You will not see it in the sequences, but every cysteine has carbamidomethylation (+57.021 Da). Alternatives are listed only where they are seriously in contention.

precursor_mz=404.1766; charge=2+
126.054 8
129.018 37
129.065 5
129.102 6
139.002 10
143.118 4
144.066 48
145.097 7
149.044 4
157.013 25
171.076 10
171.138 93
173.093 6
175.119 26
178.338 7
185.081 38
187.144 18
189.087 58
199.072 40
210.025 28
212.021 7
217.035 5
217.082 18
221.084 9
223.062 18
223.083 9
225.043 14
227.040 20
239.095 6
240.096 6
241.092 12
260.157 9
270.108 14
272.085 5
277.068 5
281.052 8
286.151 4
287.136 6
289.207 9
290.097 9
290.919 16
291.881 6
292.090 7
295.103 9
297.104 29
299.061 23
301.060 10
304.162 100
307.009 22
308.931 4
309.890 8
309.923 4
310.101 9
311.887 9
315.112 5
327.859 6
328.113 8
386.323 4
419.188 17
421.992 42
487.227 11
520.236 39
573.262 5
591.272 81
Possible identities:
1. DTATDER: confident, 99%
Modified residues: none
Formula: C30H50N10O16
Theoretical neutral mass: 806.3406 Da
Matched intensity: 36%
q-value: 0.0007
Protein's organism: Vibrio cholerae
Peak identities: [(175.119, "y(1)"), (189.087, "a(2)"), (199.072, "b(2)-H2O"), (217.082, "b(2)"), (270.108, "b(3)-H2O"), (286.151, "y(2)-H2O"), (287.136, "y(2)-NH3"), (304.162, "y(2)"), (419.188, "y(3)"), (520.236, "y(4)"), (573.262, "y(5)-H2O"), (591.272, "y(5)")]

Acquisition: Species sampled: Vibrio cholerae O1 biovar El Tor str. N16961. Experimental condition: strain: N16961; material: membrane fraction; fraction: gel band 10. Enzymatic digestion was performed using trypsin. Instrument | Orbitrap Fusion Lumos.